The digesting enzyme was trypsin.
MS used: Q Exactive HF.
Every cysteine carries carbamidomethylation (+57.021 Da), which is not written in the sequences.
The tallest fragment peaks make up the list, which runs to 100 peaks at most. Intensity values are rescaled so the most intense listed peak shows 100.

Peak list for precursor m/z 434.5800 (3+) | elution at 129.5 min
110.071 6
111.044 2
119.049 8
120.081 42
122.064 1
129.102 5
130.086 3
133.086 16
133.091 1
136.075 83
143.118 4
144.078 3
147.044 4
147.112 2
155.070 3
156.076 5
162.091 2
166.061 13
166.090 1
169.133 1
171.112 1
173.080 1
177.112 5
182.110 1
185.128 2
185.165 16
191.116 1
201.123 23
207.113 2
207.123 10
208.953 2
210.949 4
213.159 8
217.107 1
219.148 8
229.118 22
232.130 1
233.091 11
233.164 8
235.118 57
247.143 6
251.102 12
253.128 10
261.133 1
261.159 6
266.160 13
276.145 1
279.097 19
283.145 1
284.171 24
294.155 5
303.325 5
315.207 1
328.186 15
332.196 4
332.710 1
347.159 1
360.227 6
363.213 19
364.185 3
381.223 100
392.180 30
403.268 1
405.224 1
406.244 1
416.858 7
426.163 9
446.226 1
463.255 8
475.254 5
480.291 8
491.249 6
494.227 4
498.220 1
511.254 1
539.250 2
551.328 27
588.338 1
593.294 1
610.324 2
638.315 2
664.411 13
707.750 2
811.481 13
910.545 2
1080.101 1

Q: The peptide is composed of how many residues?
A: Number of residues: 11.

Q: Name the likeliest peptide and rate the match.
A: YDLVFLAVPHK
Confidence in the match: 99%

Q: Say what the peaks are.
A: 110.071 -> imm. H; 120.081 -> imm. F; 129.102 -> y1-H2O; 130.086 -> y1-NH3; 136.075 -> imm. Y; 143.118 -> int AV-CO; 147.112 -> y1; 171.112 -> int AV; 185.128 -> int LA; 185.165 -> int LV-CO; 191.116 -> y3 2+; 201.123 -> int DL-CO; 207.123 -> int PH-CO; 213.159 -> int LV; 219.148 -> int VF-CO; 229.118 -> int DL; 233.164 -> int FL-CO; 235.118 -> int PH; 247.143 -> int VF; 251.102 -> a2; 261.159 -> int FL; 266.160 -> y2-H2O; 279.097 -> b2; 284.171 -> y2; 328.186 -> int DLV; 332.196 -> int FLA; 332.710 -> y6 2+; 360.227 -> int LVF; 363.213 -> y3-H2O; 364.185 -> a3; 381.223 -> y3; 392.180 -> b3; 405.224 -> int AVPH; 406.244 -> y7 2+; 463.255 -> a4; 475.254 -> int DLVF; 480.291 -> y4; 491.249 -> b4; 551.328 -> y5; 610.324 -> a5; 638.315 -> b5; 664.411 -> y6; 811.481 -> y7; 910.545 -> y8

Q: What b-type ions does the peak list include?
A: b2, b3, b4 and b5.